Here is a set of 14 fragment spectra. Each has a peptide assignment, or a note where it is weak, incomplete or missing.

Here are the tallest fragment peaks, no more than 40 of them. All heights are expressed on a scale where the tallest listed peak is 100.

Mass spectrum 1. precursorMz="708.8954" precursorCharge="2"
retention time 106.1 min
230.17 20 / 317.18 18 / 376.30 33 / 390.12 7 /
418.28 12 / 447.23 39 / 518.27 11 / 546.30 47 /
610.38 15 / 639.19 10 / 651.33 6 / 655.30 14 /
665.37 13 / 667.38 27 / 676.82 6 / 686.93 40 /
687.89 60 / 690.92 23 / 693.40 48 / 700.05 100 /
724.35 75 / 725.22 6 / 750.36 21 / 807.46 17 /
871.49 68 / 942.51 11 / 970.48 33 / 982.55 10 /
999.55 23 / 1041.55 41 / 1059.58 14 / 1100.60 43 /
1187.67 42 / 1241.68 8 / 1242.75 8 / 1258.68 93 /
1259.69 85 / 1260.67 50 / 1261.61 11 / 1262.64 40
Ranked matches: {"[TMT6plex]-STQFGGYAK[TMT6plex]": 0.99}
Mods: a TMT 6/10/11-plex tag on the N-terminus and a TMT 6/10/11-plex tag on K9; Elemental formula: C59[13C]8H103N13[15N]2O18; Bonds covered: 8 of 8; Order not shown by the fragments: none
Matched peaks: 317.18 [b1], 376.30 [y1], 390.12 [a2], 418.28 [b2], 447.23 [y2], 518.27 [a3], 546.30 [b3], 610.38 [y3], 665.37 [a4], 667.38 [y4], 693.40 [b4], 700.05 [p-H2O++], 724.35 [y5], 725.22 [y5 isotope], 750.36 [b5], 807.46 [b6], 871.49 [y6], 942.51 [a7], 970.48 [b7], 982.55 [y7-NH3], 999.55 [y7], 1041.55 [b8], 1100.60 [y8]

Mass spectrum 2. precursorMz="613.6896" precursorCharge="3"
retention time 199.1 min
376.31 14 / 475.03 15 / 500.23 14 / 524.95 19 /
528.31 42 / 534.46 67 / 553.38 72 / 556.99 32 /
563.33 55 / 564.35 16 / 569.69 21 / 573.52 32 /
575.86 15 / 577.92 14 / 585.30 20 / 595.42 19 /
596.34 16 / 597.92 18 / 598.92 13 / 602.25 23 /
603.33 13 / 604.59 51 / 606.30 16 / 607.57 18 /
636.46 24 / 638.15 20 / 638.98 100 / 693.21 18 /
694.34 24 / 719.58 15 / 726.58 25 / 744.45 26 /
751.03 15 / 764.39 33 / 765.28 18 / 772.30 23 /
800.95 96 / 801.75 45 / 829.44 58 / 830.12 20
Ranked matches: {"[TMT6plex]-FK[TMT6plex]GQILMPNIGY": 0.80, "other": 0.20}
Matched peaks: 563.33 [y5], 564.35 [y5 isotope], 573.52 [b6++], 638.98 [b7++], 694.34 [y6], 744.45 [b9++], 800.95 [b10++], 829.44 [b11++]

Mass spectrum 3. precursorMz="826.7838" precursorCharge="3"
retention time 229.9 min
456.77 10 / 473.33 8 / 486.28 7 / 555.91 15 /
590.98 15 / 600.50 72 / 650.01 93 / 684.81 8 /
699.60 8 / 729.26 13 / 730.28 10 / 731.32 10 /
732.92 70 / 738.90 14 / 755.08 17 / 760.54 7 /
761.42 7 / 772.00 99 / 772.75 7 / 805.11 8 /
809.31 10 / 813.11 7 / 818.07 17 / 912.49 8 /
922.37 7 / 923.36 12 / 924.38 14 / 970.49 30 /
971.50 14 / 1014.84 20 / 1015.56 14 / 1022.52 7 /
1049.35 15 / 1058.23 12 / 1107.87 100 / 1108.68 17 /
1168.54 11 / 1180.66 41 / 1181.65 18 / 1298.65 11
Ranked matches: {"[TMT6plex]-DVLGAQVSEAVPLPEHGVSVVF": 0.90}
Mods: a TMT 6/10/11-plex tag on the N-terminus; Elemental formula: C110[13C]4H181N26[15N]O34; Bonds covered: 7 of 21; Order not shown by the fragments: D1-V7, S8-A10, P12-L13, P14-V18, V21-F22
Matched peaks: 456.77 [b7++], 590.98 [y11++], 600.50 [b10++], 650.01 [b11++], 755.08 [b13++], 912.49 [b7], 970.49 [y9], 971.50 [y9 isotope], 1014.84 [b18++], 1049.35 [b19-H2O++], 1058.23 [b19++], 1107.87 [b20++], 1180.66 [y11], 1298.65 [b11]

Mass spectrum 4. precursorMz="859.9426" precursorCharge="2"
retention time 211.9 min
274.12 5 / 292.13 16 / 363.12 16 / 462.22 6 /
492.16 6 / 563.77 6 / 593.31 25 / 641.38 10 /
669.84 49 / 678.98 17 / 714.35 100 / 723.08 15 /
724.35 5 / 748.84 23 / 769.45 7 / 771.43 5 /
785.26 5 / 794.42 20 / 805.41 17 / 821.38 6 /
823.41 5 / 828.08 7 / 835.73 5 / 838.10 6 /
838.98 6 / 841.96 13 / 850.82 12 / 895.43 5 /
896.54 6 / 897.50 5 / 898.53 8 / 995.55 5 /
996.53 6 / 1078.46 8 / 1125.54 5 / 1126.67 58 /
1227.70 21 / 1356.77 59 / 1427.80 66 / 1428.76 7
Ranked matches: {"[TMT6plex]-AGGILQEDITEAC[Carbamidomethyl]L": 0.99}
Mods: a TMT 6/10/11-plex tag on the N-terminus and carbamidomethylation on C13; Elemental formula: C70[13C]4H124N17[15N]O26S; Bonds covered: 7 of 13; Order not shown by the fragments: A1-L5, D8-I9, C13-L14
Matched peaks: 274.12 [y2-H2O], 292.13 [y2], 363.12 [y3], 492.16 [y4], 593.31 [y5], 641.38 [b5], 769.45 [b6], 821.38 [y7], 850.82 [p-H2O++], 898.53 [b7], 995.55 [b8-H2O], 996.53 [b8-NH3], 1078.46 [y9], 1126.67 [b9], 1227.70 [b10], 1356.77 [b11], 1427.80 [b12], 1428.76 [b12 isotope]

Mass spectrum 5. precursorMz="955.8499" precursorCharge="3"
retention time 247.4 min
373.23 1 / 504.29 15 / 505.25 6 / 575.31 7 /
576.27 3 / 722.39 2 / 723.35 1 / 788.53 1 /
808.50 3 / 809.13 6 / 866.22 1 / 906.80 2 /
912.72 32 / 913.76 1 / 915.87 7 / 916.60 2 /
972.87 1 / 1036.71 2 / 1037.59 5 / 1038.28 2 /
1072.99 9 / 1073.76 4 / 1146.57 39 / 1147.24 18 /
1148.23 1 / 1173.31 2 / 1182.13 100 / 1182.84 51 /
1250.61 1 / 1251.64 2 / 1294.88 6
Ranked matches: {"[TMT6plex]-AGLSLK[TMT6plex]DMDLIDVNEAFAPQFL": 0.90}
Mods: a TMT 6/10/11-plex tag on the N-terminus and a TMT 6/10/11-plex tag on K6; Elemental formula: C125[13C]8H211N27[15N]2O38S; Bonds covered: 5 of 21; Order not shown by the fragments: A1-I11, D12-V13, N14-A16, P19-L22
Matched peaks: 504.29 [y4], 505.25 [y4 isotope], 575.31 [y5], 576.27 [y5 isotope], 808.50 [b11++], 915.87 [b13++], 1036.71 [y9], 1072.99 [b16++], 1146.57 [b17++], 1182.13 [b18++], 1250.61 [y11]

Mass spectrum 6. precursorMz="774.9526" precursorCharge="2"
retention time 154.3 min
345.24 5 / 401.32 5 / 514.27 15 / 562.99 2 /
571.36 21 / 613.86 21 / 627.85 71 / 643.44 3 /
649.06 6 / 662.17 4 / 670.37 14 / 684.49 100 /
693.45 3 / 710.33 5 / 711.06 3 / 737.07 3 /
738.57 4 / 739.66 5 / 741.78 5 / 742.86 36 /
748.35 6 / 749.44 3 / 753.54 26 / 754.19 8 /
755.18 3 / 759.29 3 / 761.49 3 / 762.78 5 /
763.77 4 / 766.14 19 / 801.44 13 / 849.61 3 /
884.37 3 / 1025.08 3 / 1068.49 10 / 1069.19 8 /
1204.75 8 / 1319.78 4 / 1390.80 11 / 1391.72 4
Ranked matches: {"[TMT6plex]-DVK[TMT6plex]PENLLY": 0.99}
Mods: a TMT 6/10/11-plex tag on the N-terminus and a TMT 6/10/11-plex tag on K3; Elemental formula: C66[13C]8H119N13[15N]2O20; Bonds covered: 6 of 8; Order not shown by the fragments: V2-K3, P4-E5
Matched peaks: 345.24 [b1], 514.27 [b5++], 571.36 [b6++], 627.85 [b7++], 684.49 [b8++], 748.35 [y6], 749.44 [y6 isotope], 766.14 [p-H2O++], 801.44 [b3], 1204.75 [y8]

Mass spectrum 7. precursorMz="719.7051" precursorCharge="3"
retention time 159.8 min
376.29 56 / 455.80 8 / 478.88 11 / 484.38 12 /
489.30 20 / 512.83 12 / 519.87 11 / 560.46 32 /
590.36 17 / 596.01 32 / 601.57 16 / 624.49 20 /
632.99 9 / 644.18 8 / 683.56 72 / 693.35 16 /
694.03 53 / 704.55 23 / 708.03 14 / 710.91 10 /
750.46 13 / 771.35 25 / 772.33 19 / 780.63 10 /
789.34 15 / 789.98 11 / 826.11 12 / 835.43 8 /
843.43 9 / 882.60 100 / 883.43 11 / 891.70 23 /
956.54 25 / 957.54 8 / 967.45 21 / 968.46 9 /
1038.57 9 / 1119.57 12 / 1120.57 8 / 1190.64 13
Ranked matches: {"[TMT6plex]-AALN[Deamidated]GADIYAGC[Carbamidomethyl]C[Carbamidomethyl]TLK[TMT6plex]": 0.90}
Mods: a TMT 6/10/11-plex tag on the N-terminus, deamidation on N4, carbamidomethylation on C12, carbamidomethylation on C13 and a TMT 6/10/11-plex tag on K16; Elemental formula: C87[13C]8H155N21[15N]2O29S2; Bonds covered: 9 of 15; Order not shown by the fragments: A1-D7
Matched peaks: 376.29 [y1], 455.80 [y5++], 478.88 [b8++], 484.38 [y6++], 489.30 [y2], 519.87 [y7++], 560.46 [b9++], 590.36 [y3], 596.01 [b10++], 601.57 [y8++], 624.49 [b11++], 704.55 [b12++], 750.46 [y4], 826.11 [b14-H2O++], 843.43 [b7], 882.60 [b15-H2O++], 891.70 [b15++], 956.54 [b8], 957.54 [b8 isotope], 967.45 [y6], 968.46 [y6 isotope], 1038.57 [y7], 1119.57 [b9], 1120.57 [b9 isotope], 1190.64 [b10]

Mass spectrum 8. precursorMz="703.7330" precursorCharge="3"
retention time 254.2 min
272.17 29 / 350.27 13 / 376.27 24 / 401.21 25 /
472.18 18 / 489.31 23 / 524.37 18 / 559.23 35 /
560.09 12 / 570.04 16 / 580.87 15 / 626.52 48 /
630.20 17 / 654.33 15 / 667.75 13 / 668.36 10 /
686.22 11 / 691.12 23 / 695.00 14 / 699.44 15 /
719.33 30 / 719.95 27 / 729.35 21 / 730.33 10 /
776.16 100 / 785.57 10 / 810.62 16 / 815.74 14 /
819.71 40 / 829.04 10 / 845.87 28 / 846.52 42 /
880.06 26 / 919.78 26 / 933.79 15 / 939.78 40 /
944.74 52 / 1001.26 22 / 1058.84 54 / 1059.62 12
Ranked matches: {"[TMT6plex]-LAPLLQC[Carbamidomethyl]LIEGLSAEPR": 0.90}
Mods: a TMT 6/10/11-plex tag on the N-terminus and carbamidomethylation on C7; Elemental formula: C91[13C]4H162N23[15N]O27S; Bonds covered: 8 of 16; Order not shown by the fragments: L1-L8, P16-R17
Matched peaks: 272.17 [y2], 401.21 [y3], 472.18 [y4], 559.23 [y5], 560.09 [y5 isotope], 570.04 [b8++], 626.52 [b9++], 654.33 [y6-H2O], 691.12 [b10++], 719.33 [b11++], 729.35 [y7], 730.33 [y7 isotope], 776.16 [b12++], 810.62 [b13-H2O++], 819.71 [b13++], 919.78 [b15++]

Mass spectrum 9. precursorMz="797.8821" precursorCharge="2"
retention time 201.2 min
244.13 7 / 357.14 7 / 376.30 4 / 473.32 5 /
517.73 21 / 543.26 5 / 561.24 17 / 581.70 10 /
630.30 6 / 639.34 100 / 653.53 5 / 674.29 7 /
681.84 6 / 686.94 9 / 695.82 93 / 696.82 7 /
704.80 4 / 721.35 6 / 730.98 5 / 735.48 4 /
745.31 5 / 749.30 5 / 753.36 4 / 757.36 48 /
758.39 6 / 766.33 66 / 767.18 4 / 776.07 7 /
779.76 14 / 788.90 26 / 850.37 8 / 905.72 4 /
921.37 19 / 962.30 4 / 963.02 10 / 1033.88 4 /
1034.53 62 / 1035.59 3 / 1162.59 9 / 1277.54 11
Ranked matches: {"[TMT6plex]-M[Oxidation]TDQEAIQDLW": 0.99}
Mods: a TMT 6/10/11-plex tag on the N-terminus and oxidation on M1; Elemental formula: C66[13C]4H108N15[15N]O24S; Bonds covered: 6 of 10; Order not shown by the fragments: M1-Q4, L10-W11
Matched peaks: 543.26 [y4-H2O], 561.24 [y4], 674.29 [y5], 721.35 [b4], 745.31 [y6], 788.90 [p-H2O++], 850.37 [b5], 921.37 [b6], 1034.53 [b7], 1035.59 [b7 isotope], 1162.59 [b8], 1277.54 [b9]

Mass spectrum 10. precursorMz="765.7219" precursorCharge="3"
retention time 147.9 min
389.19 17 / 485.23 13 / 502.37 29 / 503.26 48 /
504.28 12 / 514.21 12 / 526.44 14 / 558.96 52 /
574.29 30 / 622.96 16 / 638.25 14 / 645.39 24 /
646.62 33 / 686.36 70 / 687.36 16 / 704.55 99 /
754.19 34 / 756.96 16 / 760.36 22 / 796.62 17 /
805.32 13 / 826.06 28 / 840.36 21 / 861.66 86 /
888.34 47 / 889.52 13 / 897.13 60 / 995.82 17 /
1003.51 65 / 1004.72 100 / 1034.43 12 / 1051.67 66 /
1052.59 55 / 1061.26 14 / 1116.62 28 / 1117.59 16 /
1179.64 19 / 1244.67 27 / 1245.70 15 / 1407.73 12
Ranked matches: {"[TMT6plex]-QGVGDPGYLQYQDAANTLR": 0.99}
Mods: a TMT 6/10/11-plex tag on the N-terminus; Elemental formula: C97[13C]4H156N27[15N]O33; Bonds covered: 15 of 18; Order not shown by the fragments: Q1-V3, G4-D5
Matched peaks: 389.19 [y3], 485.23 [y4-H2O], 502.37 [b8++], 503.26 [y4], 504.28 [y4 isotope], 514.21 [b3], 526.44 [y9++], 558.96 [b9++], 574.29 [y5], 622.96 [b10++], 645.39 [y6], 646.62 [y11++], 686.36 [b5], 687.36 [b5 isotope], 704.55 [b11++], 756.96 [y13++], 760.36 [y7], 796.62 [y14-H2O++], 805.32 [y14++], 826.06 [b13++], 840.36 [b7], 861.66 [b14++], 888.34 [y8], 889.52 [y8 isotope], 897.13 [b15++], 1003.51 [b8], 1004.72 [b17++], 1061.26 [b18++], 1116.62 [b9], 1117.59 [b9 isotope], 1179.64 [y10], 1244.67 [b10], 1245.70 [b10 isotope], 1407.73 [b11]

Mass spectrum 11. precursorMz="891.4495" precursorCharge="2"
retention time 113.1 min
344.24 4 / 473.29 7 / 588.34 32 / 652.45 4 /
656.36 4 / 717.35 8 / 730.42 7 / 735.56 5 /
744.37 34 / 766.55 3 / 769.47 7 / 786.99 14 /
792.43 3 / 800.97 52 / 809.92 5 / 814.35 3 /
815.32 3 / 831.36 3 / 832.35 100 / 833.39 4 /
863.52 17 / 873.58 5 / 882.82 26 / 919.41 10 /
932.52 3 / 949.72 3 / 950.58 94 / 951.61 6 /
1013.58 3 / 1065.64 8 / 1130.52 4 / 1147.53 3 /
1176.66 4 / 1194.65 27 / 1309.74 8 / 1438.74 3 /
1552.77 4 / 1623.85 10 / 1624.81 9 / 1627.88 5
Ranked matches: {"[TMT6plex]-NEDEDSPNK[TMT6plex]LY": 0.99}
Mods: a TMT 6/10/11-plex tag on the N-terminus and a TMT 6/10/11-plex tag on K9; Elemental formula: C71[13C]8H122N16[15N]2O28; Bonds covered: 10 of 10; Order not shown by the fragments: none
Matched peaks: 344.24 [b1], 473.29 [b2], 588.34 [b3], 652.45 [y3], 717.35 [b4], 744.37 [b9++], 766.55 [y4], 800.97 [b10++], 814.35 [b5-H2O], 815.32 [b5-NH3], 832.35 [b5], 833.39 [b5 isotope], 863.52 [y5], 882.82 [p-H2O++], 919.41 [b6], 932.52 [y6-H2O], 950.58 [y6], 951.61 [y6 isotope], 1065.64 [y7], 1130.52 [b8], 1176.66 [y8-H2O], 1194.65 [y8], 1309.74 [y9], 1438.74 [y10]

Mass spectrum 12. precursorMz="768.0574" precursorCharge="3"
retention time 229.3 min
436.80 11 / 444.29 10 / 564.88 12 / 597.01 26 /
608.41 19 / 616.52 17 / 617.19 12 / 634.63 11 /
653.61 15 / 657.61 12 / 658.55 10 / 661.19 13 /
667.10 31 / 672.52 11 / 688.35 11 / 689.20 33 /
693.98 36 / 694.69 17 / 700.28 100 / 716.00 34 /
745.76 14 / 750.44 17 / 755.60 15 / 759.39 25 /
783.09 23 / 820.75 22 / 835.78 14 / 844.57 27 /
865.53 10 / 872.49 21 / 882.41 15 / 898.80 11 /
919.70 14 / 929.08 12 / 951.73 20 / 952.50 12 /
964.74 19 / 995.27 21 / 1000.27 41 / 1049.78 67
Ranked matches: {"[TMT6plex]-DVPAFLQQSQSSGPGQAAVW": 0.60, "other": 0.40}
Matched peaks: 444.29 [b2], 672.52 [b10++], 716.00 [b11++], 750.44 [b12-H2O++], 759.39 [b5 or b12++], 872.49 [y9 or b6], 929.08 [b16++], 964.74 [b17++], 1000.27 [b18++], 1049.78 [b19++]

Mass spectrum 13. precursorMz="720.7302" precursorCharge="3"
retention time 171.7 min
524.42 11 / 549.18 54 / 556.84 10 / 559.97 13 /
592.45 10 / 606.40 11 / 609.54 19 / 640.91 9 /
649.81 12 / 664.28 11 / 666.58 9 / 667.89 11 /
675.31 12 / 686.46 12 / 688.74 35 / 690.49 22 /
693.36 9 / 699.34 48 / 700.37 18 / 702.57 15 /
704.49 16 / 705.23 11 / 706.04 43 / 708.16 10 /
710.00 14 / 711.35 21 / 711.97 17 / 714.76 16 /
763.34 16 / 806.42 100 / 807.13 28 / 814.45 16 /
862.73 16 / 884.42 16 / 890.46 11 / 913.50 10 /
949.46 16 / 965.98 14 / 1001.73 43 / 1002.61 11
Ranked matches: {"[TMT6plex]-AFRVPTPNVSVVDLTC[Carbamidomethyl]R": 0.90}
Mods: a TMT 6/10/11-plex tag on the N-terminus and carbamidomethylation on C16; Elemental formula: C92[13C]4H159N26[15N]O27S; Bonds covered: 7 of 16; Order not shown by the fragments: A1-N8, L14-T15, C16-R17
Matched peaks: 549.18 [y4], 556.84 [b8++], 606.40 [b9++], 649.81 [b10++], 664.28 [y5], 699.34 [b11++], 763.34 [y6], 806.42 [b13++], 913.50 [b15++], 949.46 [y8]

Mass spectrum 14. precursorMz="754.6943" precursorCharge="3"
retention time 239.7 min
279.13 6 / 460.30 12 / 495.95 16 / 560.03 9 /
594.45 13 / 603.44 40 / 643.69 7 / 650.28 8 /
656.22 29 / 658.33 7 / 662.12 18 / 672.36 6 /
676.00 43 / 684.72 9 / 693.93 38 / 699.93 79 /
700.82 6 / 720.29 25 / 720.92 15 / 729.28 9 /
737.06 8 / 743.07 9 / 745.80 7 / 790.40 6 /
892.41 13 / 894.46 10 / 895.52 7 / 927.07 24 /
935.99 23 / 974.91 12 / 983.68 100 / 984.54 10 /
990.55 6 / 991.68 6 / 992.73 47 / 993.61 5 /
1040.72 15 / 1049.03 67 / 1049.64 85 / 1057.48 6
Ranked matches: {"[TMT6plex]-AVDFQEAQSYADDNSLLF": 0.90}
Mods: a TMT 6/10/11-plex tag on the N-terminus; Elemental formula: C98[13C]4H149N22[15N]O35; Bonds covered: 11 of 17; Order not shown by the fragments: A1-Q5, D12-N14
Matched peaks: 279.13 [y2], 460.30 [b6++], 495.95 [b7++], 560.03 [b8++], 594.45 [b9-H2O++], 603.44 [b9++], 676.00 [b10-H2O++], 684.72 [b10++], 720.29 [b11++], 790.40 [b5], 892.41 [b14++], 894.46 [y8], 895.52 [y8 isotope], 927.07 [b15-H2O++], 935.99 [b15++], 983.68 [b16-H2O++], 990.55 [b7], 992.73 [b16++], 1049.03 [b17++], 1057.48 [y9]

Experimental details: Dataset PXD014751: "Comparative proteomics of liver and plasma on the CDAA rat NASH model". The sample derives from Rattus norvegicus. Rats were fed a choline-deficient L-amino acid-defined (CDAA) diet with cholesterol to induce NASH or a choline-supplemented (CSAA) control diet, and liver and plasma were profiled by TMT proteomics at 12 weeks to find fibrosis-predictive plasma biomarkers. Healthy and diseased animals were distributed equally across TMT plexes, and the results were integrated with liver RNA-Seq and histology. Sample conditions: strain: Han Wistar (RjHan:WI); time: 12 weeks on diet; diet: CDAA and CSAA animals mixed in one TMT plex. The protease used was trypsin. Measured on Orbitrap Fusion Lumos (CID). Fragments were measured at unit resolution, so match them within 0.5 m/z.